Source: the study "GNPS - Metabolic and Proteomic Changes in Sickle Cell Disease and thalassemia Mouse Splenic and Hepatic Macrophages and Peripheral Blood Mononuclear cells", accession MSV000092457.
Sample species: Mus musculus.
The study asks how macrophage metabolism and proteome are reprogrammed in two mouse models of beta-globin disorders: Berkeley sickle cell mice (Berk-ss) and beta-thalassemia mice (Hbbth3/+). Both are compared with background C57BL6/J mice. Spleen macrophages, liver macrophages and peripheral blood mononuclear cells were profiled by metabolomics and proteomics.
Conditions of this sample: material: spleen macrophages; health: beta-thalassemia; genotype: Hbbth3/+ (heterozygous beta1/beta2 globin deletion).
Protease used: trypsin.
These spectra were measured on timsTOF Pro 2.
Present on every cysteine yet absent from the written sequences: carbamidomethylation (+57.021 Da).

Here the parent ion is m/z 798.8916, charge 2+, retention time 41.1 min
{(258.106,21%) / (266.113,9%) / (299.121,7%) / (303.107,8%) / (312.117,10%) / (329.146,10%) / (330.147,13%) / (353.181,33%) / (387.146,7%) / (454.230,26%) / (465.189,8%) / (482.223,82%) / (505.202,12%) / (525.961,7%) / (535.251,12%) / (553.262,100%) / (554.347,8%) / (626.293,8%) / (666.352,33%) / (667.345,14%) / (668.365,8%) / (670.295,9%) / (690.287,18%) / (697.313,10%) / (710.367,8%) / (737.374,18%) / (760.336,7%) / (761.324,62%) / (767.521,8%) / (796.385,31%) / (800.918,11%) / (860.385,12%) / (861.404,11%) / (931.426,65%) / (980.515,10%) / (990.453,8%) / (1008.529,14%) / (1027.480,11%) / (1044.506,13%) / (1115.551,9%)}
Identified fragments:
mz,ion
258.106,internal QE
303.107,y2
329.146,internal QEA
353.181,b3
454.230,a4
482.223,b4
505.202,y4
535.251,b5-H2O
553.262,b5
666.352,b6
690.287,y6
737.374,b7
761.324,y7
860.385,y8
931.426,y9
980.515,y10-CH4SO
1027.480,y10-NH3
1044.506,y10
1115.551,y11
Potential peptides:
1. (-18.01)-EIQEAIAVANATTM(+15.99)H (prob. 70%)
Observed mass: 1595.769 Da